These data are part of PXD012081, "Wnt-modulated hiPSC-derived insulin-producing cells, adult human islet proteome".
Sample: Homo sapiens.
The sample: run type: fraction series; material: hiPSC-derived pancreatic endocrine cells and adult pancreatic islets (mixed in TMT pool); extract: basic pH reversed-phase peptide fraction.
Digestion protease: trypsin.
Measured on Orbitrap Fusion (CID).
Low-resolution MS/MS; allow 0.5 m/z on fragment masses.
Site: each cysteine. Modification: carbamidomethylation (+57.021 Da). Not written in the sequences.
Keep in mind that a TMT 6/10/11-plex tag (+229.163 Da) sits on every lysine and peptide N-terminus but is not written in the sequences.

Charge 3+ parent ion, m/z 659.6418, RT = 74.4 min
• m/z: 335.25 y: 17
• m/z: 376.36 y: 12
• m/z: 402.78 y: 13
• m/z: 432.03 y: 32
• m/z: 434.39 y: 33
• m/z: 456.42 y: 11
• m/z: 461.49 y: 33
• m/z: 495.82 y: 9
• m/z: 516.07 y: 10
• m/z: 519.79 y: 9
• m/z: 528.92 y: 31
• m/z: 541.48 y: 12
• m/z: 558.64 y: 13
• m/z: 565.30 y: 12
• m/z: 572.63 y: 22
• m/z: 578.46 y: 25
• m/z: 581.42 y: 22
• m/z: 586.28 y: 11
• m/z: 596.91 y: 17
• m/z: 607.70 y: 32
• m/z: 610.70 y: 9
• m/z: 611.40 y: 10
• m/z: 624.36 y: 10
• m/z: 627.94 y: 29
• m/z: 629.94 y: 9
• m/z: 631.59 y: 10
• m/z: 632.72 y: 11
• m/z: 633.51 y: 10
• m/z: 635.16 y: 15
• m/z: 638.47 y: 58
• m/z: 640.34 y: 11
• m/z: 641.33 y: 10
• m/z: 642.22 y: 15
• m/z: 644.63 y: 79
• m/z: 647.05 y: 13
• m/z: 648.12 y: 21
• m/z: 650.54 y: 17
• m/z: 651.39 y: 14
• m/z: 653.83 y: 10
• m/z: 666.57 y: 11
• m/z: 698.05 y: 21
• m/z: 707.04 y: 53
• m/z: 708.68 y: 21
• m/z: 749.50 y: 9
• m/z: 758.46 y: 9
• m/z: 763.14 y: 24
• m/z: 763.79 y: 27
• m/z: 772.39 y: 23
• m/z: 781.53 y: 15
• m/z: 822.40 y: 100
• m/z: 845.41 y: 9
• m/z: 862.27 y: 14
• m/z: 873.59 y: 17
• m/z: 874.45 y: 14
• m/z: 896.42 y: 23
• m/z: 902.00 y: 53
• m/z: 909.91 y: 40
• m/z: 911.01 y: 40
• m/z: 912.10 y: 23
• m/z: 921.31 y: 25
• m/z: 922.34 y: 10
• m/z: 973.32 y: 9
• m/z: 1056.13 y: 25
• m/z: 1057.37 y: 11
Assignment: TYISQVCDDTMVCR
Est. probability: 99%
Other possibilities: none in contention
Mods: only the fixed ones | Explained intensity: 26% | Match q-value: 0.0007 | From protein: Armadillo repeat-containing X-linked protein 1 (ARMCX1, Q9P291) | Location: 286-299 | Species: Homo sapiens | Neutral mass: 1975.904 Da
Assigned peaks:
y2	335.25
y3	434.39
b6^2	461.49
y8^2	528.92
b7^2	541.48
y4	565.30
y9^2	578.46
y10^2	642.22
parent-H2O^3	653.83
b10^2	707.04
b11^2	772.39
y6	781.53
y7	896.42
b13^2	902.00